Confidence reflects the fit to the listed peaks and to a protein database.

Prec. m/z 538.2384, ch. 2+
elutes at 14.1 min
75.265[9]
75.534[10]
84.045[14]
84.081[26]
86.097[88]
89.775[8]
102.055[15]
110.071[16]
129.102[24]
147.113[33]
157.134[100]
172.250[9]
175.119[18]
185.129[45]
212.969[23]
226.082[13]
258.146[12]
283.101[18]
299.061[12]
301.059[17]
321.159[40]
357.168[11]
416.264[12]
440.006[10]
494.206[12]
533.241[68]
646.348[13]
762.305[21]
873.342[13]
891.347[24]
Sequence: ALENDPDC[Propionamide]K
Confidence: high
Other contenders: none
Modifications: propionamide on C8
Theoretical neutral mass: 1074.4652 Da
Precursor error: -2.7 ppm
Matched intensity: 71%
Bonds covered: 5 of 8
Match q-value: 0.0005
Source protein: Plastin-1 (PLS1, A6H742)
Organism: Bos taurus
Neutral mass: 1074.462 Da
Assignments:
- 84.045: immonium E-H2O
- 84.081: immonium K-NH3
- 86.097: immonium L/I
- 102.055: immonium E
- 129.102: y1-H2O
- 147.113: y1
- 157.134: a2
- 185.129: b2
- 321.159: y2
- 494.206: y8-NH3^2
- 533.241: y4
- 762.305: y6
- 873.342: y7-H2O
- 891.347: y7

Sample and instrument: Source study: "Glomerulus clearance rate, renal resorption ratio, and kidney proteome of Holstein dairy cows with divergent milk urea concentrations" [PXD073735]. Sample: Bos taurus. Sample conditions: strain: German Holstein; material: kidney cortex and medulla; medium: total mixed ration, 15% crude protein. The proteins had been digested by trypsin. Data acquired on Q Exactive HF.